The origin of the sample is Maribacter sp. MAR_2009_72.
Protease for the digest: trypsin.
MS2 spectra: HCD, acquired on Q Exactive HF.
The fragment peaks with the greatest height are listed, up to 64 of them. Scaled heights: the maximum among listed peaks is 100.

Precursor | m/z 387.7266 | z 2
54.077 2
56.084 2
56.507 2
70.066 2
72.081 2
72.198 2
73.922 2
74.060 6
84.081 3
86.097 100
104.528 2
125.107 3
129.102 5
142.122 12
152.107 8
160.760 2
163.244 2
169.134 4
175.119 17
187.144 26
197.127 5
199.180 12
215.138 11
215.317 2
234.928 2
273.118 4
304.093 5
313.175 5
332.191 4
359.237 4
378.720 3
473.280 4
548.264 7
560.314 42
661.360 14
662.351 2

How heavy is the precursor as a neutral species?
From (m/z − 1.00728) × 2 we get 773.439 Da.

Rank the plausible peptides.
1. LTSNAIR	99%

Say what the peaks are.
175.119: y1; 359.237: y3; 473.280: y4; 560.314: y5; 661.360: y6; 215.138: b2; 197.127: b2-H2O; 187.144: a2; 378.720: precursor-H2O 2+; 273.118: int SNA; 74.060: imm(T); 86.097: imm(L/I)

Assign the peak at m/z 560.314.
The ion observed at m/z 560.314 is y5. It represents the last 5 residues (SNAIR), charge 1+.

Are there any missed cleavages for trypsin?
Missed cleavages: none.